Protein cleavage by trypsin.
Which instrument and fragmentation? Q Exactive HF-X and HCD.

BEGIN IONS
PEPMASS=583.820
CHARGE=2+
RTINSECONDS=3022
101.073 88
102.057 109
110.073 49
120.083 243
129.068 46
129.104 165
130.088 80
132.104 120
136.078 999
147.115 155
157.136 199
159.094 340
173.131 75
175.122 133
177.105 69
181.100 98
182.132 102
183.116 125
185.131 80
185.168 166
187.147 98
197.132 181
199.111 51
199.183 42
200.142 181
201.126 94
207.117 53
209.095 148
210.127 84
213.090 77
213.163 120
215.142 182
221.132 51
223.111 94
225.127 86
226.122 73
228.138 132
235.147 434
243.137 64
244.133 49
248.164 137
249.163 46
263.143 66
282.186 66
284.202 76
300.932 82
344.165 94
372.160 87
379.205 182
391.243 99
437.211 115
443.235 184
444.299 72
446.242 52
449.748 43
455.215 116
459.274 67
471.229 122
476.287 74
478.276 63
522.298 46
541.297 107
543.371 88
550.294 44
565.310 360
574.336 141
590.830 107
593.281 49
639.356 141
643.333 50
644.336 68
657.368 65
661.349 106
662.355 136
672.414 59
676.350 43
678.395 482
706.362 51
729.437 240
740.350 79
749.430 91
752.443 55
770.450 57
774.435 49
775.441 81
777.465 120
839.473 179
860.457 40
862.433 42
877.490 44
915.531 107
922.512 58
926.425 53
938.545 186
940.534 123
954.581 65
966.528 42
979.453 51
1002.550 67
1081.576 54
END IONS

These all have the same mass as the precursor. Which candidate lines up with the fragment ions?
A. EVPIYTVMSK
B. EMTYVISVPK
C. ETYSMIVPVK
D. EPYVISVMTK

Choice D, EPYVISVMTK. The matched b and y ions number 2 for A, 1 for B, 1 for C and 8 for D.

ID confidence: secure
Explained peaks: 147.12 (y1+), 248.16 (y2+), 379.21 (y3+), 478.28 (y4+), 565.31 (y5+), 678.40 (y6+), 777.47 (y7+), 940.53 (y8+), 129.10 (y1-H2O+), 130.09 (y1-NH3+), 922.51 (y8-H2O+), 209.10 (b2-H2O+), 372.16 (b3-H2O+), 471.23 (b4-H2O+), 102.06 (a1+), 199.11 (a2+), 136.08 (immonium Y)
Likely also present: QVVSLYSLTR, 2+, precursor 583.34. Ions: 175.12 (y1+), 228.14 (b2+), 476.29 (y4+), 639.36 (y5+), 752.44 (y6+), 839.47 (y7+), 938.55 (y8+)